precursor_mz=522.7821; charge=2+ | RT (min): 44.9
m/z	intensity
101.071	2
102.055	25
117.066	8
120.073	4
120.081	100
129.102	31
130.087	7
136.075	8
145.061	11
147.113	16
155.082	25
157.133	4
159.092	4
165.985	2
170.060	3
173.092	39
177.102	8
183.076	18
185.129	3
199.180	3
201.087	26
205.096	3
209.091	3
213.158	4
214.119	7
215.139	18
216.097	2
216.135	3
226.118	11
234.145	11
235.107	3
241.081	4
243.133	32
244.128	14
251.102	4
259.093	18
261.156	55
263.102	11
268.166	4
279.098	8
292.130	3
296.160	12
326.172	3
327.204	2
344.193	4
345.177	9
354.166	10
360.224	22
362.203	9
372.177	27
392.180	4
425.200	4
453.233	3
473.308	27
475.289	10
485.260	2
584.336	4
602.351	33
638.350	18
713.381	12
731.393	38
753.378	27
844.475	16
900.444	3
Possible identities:
* EALEELVNK [firm, 99%]
Chemical formula: C45H77N11O17; Precursor mass error: -0.2 ppm; Intensity explained: 61%; Bonds covered: 7 of 8; From protein: Thioredoxin (trxA, A0A0D7XV65); Position in protein: 94-102
Peaks accounted for: 102.055: a1 | 129.102: y1-H2O | 130.087: y1-NH3 | 147.113: y1 | 157.133: int AL-CO | 173.092: a2 | 183.076: b2-H2O | 185.129: int AL | 201.087: b2 | 213.158: int LV | 214.119: int VN | 215.139: int LE-CO | 241.081: int EE-H2O | 243.133: int LE | 244.128: y2-NH3 | 259.093: int EE | 261.156: y2 | 296.160: b3-H2O | 327.204: int LVN | 354.166: int LEE-H2O | 360.224: y3 | 372.177: int LEE | 425.200: b4-H2O | 473.308: y4 | 485.260: int LEEL | 584.336: y5-H2O | 602.351: y5 | 713.381: y6-H2O | 731.393: y6 | 844.475: y7
Another precursor seems to contribute: SGFDYLQSK (2+, m/z 522.75): 145.061: b2 | 234.145: y2 | 292.130: b3 | 362.203: y3 | 475.289: y4 | 638.350: y5 | 753.378: y6 | 900.444: y7

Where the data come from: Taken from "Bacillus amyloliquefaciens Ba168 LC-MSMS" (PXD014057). Material from Bacillus amyloliquefaciens was analysed. Culture supernatant proteins precipitated with ammonium sulfate, FASP digestion with trypsin, C18 desalting; nanoLC-MS/MS on C18 (60 min gradient) with Q Exactive, positive mode, data-dependent top10 HCD. Experimental condition: strain: Ba168 (CGMCC 6462); material: culture supernatant proteins; medium: inorganic nitrogen medium (glucose, ammonium sulfate); time: 72 h; extract: ammonium sulfate precipitate, tryptic digest. The enzyme used for digestion was trypsin. Note that the instrument was Q Exactive.